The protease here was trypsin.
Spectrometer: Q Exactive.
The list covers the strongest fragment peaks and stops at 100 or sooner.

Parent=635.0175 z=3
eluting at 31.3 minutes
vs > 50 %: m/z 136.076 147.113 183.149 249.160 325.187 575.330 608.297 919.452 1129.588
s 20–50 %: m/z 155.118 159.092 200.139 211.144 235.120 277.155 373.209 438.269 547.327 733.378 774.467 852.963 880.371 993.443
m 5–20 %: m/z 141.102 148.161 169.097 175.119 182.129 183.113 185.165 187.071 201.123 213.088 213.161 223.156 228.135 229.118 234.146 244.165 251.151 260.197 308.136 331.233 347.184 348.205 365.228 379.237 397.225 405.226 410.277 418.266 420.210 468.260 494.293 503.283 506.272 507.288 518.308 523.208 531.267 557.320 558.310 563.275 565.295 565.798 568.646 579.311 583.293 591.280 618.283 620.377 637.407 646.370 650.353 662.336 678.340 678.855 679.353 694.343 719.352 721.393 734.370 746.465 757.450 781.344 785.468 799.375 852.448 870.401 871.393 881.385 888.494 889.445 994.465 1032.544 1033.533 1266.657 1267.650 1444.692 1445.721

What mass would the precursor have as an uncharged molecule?
Result 1902.031 Da; calc: (m/z − 1.00728) × 3.

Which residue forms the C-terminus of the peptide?
The residue is lysine (K).

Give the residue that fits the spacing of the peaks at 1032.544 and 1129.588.
The distance between the peaks is 97.044, which fits the residue mass of proline (P), 97.053.

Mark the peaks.
* 1129.588 = y10
* 575.330 = internal-PLNLH
* 325.187 = internal-PLN
* 919.452 = y8
* 147.113 = y1
* 438.269 = internal-PLNL
* 733.378 = y7
* 159.092 = immonium W
* 200.139 = b2
* 774.467 = b7
* 260.197 = y2
* 1032.544 = y9
* 183.113 = b2-NH3
* 418.266 = y4
* 410.277 = b4
* 201.123 = y4-NH3^2+
* 852.448 = y15^2+
* 182.129 = b2-H2O
* 662.336 = y6
* 1267.650 = y11 13C
* 620.377 = b6-NH3
* 331.233 = y3
* 1266.657 = y11
* 397.225 = internal-PLW
* 468.260 = internal-PLWA
* 507.288 = b5-NH3
* 565.798 = y10^2+ 13C
* 348.205 = internal-LHP
* 757.450 = b7-NH3
* 637.407 = b6
* 568.646 = y15^3+
* 565.295 = y10^2+
* 746.465 = a7

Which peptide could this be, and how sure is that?
1) KAPLNLHPLWADESALK [0.99]